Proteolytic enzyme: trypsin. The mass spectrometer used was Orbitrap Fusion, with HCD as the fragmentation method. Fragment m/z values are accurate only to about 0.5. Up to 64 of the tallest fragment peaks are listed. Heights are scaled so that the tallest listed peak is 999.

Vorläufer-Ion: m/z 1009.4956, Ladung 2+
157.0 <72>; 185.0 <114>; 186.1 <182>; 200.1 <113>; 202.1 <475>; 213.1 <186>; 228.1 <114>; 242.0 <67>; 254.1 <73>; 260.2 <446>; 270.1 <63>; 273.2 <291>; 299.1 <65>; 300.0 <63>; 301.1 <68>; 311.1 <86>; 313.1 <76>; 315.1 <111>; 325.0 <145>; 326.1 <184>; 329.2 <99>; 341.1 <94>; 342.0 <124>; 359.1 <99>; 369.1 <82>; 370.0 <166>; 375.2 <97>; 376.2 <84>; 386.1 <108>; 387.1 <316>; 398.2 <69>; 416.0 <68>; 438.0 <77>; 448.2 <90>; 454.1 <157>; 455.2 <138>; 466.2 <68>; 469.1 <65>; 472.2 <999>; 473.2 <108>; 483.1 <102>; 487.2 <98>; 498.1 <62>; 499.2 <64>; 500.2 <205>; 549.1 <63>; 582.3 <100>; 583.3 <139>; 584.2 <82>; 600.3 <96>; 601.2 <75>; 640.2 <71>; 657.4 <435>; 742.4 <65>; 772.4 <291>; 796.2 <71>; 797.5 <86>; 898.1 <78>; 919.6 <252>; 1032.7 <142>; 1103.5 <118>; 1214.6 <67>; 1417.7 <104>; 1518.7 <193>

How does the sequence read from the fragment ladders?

Taking the precursor at m/z 1009.4956 with its charge of 2+, we get a neutral mass of 2016.977 Da.

From a start of water plus a proton (19.018), the y ions read from the C-terminal end:
y2 260.2: +241.2 = a gap consistent with K/Q + L/I
y3 375.2: +115.0 = D
y4 472.2: +97.0 = P
y5 600.3: +128.1 = K/Q
y6 657.4: +57.1 = G
y7 772.4: +115.0 = D
y8 919.6: +147.2 = F
y9 1032.7: +113.1 = L/I
y10 1103.5: +70.8 = A
y? 1417.7: +314.2 = a gap consistent with K/Q + W
y? 1518.7: +101.0 = T
MH+ - last y ion: 499.3 = a gap, left open

Reading the b ions from the N-terminus, with a proton (1.007) as the start:
b2 202.1: +201.1 = a gap consistent with N + S
b3 273.2: +71.1 = A
b4 387.1: +113.9 = N
b5 500.2: +113.1 = L/I

Reading, N- to C-terminus: (201.1 Da)ANLT(314.2 Da)ALFDG(K/Q)PD(241.2 Da) (unresolved stretches are given as masses). Each L may be isoleucine.

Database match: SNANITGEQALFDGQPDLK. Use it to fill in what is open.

201.1: SN, 201.075 by calculation
314.2: GEQ, 314.123 by calculation
241.2: LK, 241.179 by calculation
The whole peptide comes to 2016.975 Da, against 2016.977 measured.

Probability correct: 99%
Peak annotations: 472.2 y4, 202.1 b2, 260.2 y2, 657.4 y6, 387.1 b4, 273.2 b3, 772.4 y7, 919.6 y8, 500.2 b5, 1518.7 y14, 370.0 b4-NH3, 454.1 y4-H2O, 1032.7 y9, 583.3 b6-H2O or y5-NH3, 1103.5 y10, 185.0 b2-NH3, 473.2 y4 13C, 1417.7 y13, 483.1 b5-NH3, 582.3 y5-H2O, 359.1 a4, 375.2 y3, 600.3 y5, 369.1 b4-H2O, 242.0 y2-H2O, 1214.6 y11-NH3